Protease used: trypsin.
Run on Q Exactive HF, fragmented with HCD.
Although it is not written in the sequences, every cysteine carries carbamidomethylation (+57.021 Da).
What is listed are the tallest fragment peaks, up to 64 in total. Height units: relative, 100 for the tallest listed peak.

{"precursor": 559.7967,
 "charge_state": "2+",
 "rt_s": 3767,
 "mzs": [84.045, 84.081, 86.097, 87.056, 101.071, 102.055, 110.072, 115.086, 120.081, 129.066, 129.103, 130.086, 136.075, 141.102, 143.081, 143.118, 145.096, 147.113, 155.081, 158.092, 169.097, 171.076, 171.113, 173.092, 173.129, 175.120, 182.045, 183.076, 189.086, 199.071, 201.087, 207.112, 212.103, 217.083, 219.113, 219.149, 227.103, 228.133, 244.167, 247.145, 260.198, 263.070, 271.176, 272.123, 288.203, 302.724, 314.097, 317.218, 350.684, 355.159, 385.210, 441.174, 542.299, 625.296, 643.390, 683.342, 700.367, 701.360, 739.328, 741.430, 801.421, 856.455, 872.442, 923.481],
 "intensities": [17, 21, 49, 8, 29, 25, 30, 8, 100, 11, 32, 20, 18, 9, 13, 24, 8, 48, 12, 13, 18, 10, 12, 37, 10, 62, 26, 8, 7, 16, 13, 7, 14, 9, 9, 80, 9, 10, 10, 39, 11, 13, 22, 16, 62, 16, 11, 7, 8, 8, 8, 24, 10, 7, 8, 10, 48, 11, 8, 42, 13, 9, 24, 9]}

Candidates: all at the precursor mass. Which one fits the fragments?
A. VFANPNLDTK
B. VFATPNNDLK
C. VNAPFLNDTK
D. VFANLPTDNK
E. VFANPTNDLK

The answer is VFATPNNDLK, option B. Matches (b and y ions) = 4 for A, 7 for B, 1 for C, 4 for D and 5 for E.

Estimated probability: 99%
Annotated peaks: y1+ at 147.113, y2+ at 260.198, y6+ at 700.367, y6++ at 350.684, y7+ at 801.421, y8+ at 872.442, b2+ at 247.145, y1-H2O+ at 129.103, y1-NH3+ at 130.086, y6-NH3+ at 683.342, a2+ at 219.149, int. PNND at 441.174, imm(K-NH3) at 84.081, imm(L/I) at 86.097, imm(N) at 87.056, imm(F) at 120.081